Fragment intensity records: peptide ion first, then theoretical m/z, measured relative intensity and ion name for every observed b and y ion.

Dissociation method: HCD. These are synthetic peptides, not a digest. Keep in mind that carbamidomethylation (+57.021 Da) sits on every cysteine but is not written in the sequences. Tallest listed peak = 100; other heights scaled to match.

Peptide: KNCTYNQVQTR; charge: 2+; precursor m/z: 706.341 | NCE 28
175.119 19 y1
243.145 10 b2
276.167 21 y2
404.225 31 y3
503.294 24 y4
631.352 20 y5
642.294 52 y10++
745.395 42 y6
908.458 65 y7
1008.457 6 b8
1009.506 77 y8
1136.515 7 b9
1169.537 88 y9
1283.580 100 y10

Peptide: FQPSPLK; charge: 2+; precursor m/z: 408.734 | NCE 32
147.113 32 y1
260.197 10 y2
271.171 4 y5++
276.134 23 b2
335.200 1 y6++
357.250 100 y3
373.187 1 b3
444.282 26 y4
460.219 1 b4
541.334 71 y5
669.393 1 y6

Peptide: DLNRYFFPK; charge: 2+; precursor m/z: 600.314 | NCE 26
147.113 5 y1
229.118 1 b2
244.166 81 y2
391.234 9 y3
405.201 1 b6++
478.735 2 b7++
486.259 2 y7++
499.262 2 b4
527.261 3 b8++
538.302 2 y4
542.801 23 y8++
662.326 4 b5
701.366 3 y5
809.394 22 b6
956.462 100 b7
971.510 3 y7

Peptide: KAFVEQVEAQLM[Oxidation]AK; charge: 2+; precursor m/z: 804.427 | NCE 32
147.113 42 y1
200.139 62 b2
218.150 66 y2
347.208 60 b3
365.185 87 y3
446.276 87 b4
466.248 11 b8++
478.269 63 y4
501.766 14 b9++
565.796 24 b10++
575.319 54 b5
606.328 35 y5
622.338 10 b11++
677.365 72 y6
695.855 4 b12++
703.377 40 b6
731.374 5 b13++
802.446 51 b7
806.408 92 y7
905.476 67 y8
931.488 47 b8
1002.525 37 b9
1033.535 50 y9
1130.584 62 b10
1162.577 100 y10
1243.668 31 b11
1261.646 45 y11
1390.703 9 b12
1408.714 34 y12
1461.741 7 b13
1479.751 22 y13

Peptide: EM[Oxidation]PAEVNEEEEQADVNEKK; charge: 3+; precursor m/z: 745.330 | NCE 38
147.113 80 y1
275.208 83 y2
277.085 94 b2
445.175 20 b4
518.293 71 y4
617.362 94 y5
732.389 94 y6
803.426 100 y7
931.484 31 y8
1060.527 55 y9
1189.570 25 y10
1318.612 23 y11
1561.698 25 y13

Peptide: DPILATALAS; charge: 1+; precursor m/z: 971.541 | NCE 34
106.050 1 y1
177.087 1 y2
213.087 15 b2
290.171 2 y3
326.171 100 b3
361.208 1 y4
439.255 73 b4
462.256 1 y5
510.292 80 b5
611.340 33 b6
682.377 38 b7
795.461 18 b8
866.498 5 b9

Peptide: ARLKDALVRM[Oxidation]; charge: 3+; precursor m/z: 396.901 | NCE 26
166.053 5 y1
211.115 12 y3++
228.146 12 b2
235.166 5 b4++
267.657 10 y4++
292.679 65 b5++
303.176 3 y5++
322.154 20 y2
328.198 44 b6++
341.230 10 b3
360.689 2 y6++
384.740 24 b7++
421.223 100 y3
424.737 1 y7++
434.274 4 b8++
469.325 34 b4
481.279 2 y8++
512.325 9 b9++
534.307 46 y4
559.329 1 y9++
584.352 22 b5
605.344 24 y5
655.389 12 b6
720.371 10 y6
768.473 2 b7
867.541 1 b8

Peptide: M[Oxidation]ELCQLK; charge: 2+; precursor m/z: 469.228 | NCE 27
147.113 45 y1
260.197 23 y2
277.085 28 b2
331.189 5 y5++
388.255 10 y3
390.169 21 b3
395.710 2 y6++
548.286 86 y4
550.200 4 b4
661.370 100 y5
678.259 5 b5
790.413 32 y6